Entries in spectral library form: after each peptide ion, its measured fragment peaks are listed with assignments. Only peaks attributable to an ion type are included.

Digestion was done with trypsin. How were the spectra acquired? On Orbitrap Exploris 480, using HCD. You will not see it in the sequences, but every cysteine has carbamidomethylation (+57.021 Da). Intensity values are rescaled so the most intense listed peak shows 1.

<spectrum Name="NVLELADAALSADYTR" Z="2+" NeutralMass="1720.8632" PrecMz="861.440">
<x>136.076 175.119 186.124 201.123 214.118 243.133 327.202 356.219 429.198 439.228 456.245 554.259 569.330 623.339 625.293 640.370 712.325 755.400 825.410 896.446 967.482 1082.511 1153.548 1266.632 1395.677 1508.756</x>
<abundance>0.124 0.090 0.761 0.118 0.775 0.254 0.392 0.155 0.064 0.223 0.496 0.143 0.122 0.065 0.190 0.101 0.587 0.094 0.490 0.522 0.436 0.833 1.000 0.596 0.514 0.312</abundance>
<ion>"immonium Y" "y1" "a2" "LS internal" "b2" "LE internal" "b3" "LEL internal" "ELAD internal" "y3" "b4" "y4" "b5" "b6-NH3" "y5" "b6" "y6" "b7" "y7" "y8" "y9" "y10" "y11" "y12" "y13" "y14"</ion>
</spectrum>
Est. probability: 0.99

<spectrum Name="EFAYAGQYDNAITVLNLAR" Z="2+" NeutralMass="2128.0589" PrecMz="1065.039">
<x>101.071 136.075 175.119 186.087 207.112 235.108 246.155 249.123 259.108 277.117 306.144 330.143 348.155 359.240 420.187 453.212 473.282 483.222 493.208 511.216 554.260 564.242 582.256 586.367 621.265 639.283 685.433 749.327 767.332 786.483 899.566 912.380 930.390 970.608 1084.652 1199.670 1212.492 1362.736 1490.799 1530.796 1547.816 1618.855 1781.914 1782.925</x>
<abundance>0.074 0.599 0.253 0.073 0.100 0.151 0.210 0.193 0.072 0.339 0.080 0.267 0.632 0.147 0.136 0.082 0.354 0.163 0.190 0.241 0.122 0.130 0.174 0.619 0.105 0.084 0.254 0.110 0.089 0.868 0.417 0.072 0.095 0.216 0.346 0.628 0.106 0.904 0.240 0.113 1.000 0.583 0.091 0.109</abundance>
<ion>"immonium Q" "immonium Y" "y1" "GQ internal" "AY-CO internal" "AY internal" "y2" "a2" "b2-H2O" "b2" "AYA internal" "b3-H2O" "b3" "y3" "YAGQ internal" "FAYA internal" "y4" "a4" "b4-H2O" "b4" "a5" "b5-H2O" "b5" "y5" "b6-H2O" "b6" "y6" "b7-H2O" "b7" "y7" "y8" "b8-H2O" "b8" "y9" "y10" "y11" "b11-H2O" "y12" "y13" "y14-NH3" "y14" "y15" "y16" "y16 M+1"</ion>
</spectrum>
Est. probability: 0.99

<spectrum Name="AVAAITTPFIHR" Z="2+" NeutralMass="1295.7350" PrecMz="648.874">
<x>110.071 120.081 143.118 157.133 171.113 175.119 185.129 215.139 242.150 285.193 313.187 613.362 669.382 770.431 871.479 984.566 1055.600 1126.640</x>
<abundance>0.101 0.467 0.336 0.113 0.351 0.340 0.107 0.107 0.487 0.091 0.520 0.175 0.496 0.271 1.000 0.347 0.235 0.208</abundance>
<ion>"immonium H" "immonium F" "a2" "AI-CO internal" "b2" "y1" "AI internal" "IT internal" "b3" "a4" "b4" "y11++" "y5" "y6" "y7" "y8" "y9" "y10"</ion>
</spectrum>
Est. probability: 0.99

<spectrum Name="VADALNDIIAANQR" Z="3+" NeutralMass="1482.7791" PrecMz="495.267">
<x>143.118 171.113 175.119 286.145 357.178 470.263 488.256 559.295 672.379 699.330</x>
<abundance>0.383 0.205 0.393 0.086 0.103 0.155 0.406 1.000 0.854 0.421</abundance>
<ion>"a2" "b2" "y1" "b3" "b4" "b5" "y4" "y5" "y6" "b7"</ion>
</spectrum>
Est. probability: 0.99